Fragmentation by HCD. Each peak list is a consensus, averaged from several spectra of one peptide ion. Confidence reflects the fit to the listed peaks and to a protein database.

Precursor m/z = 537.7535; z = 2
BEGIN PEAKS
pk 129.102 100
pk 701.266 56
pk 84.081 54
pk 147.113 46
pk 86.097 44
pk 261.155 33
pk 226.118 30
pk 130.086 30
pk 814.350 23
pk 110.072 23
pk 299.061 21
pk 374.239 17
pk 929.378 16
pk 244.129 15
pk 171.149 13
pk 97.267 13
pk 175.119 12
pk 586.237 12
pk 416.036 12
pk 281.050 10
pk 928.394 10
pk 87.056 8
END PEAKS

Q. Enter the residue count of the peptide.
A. A total of 9 residues.

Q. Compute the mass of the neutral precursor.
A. Neutral mass = 2 × (m/z − 1.00728) = 1073.492 Da.

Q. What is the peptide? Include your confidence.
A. DGRC(cam)PDINK (confidence 99%)

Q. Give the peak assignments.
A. 147.11: y1, 261.16: y2, 374.24: y3, 586.24: b5, 701.27: b6, 814.35: b7, 928.39: b8, 129.10: y1-H2O, 130.09: y1-NH3, 244.13: y2-NH3, 84.08: K-NH3 immonium, 86.10: L/I immonium, 87.06: N immonium

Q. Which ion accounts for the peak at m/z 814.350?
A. That's b7 at m/z 814.350, in other words the first 7 residues (DGRCPDI), charge 1+.

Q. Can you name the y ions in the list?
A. y1, y2 and y3.

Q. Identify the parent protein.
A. Uncharacterized protein YbgS (ybgS, P0AAV6), residues 97 to 105.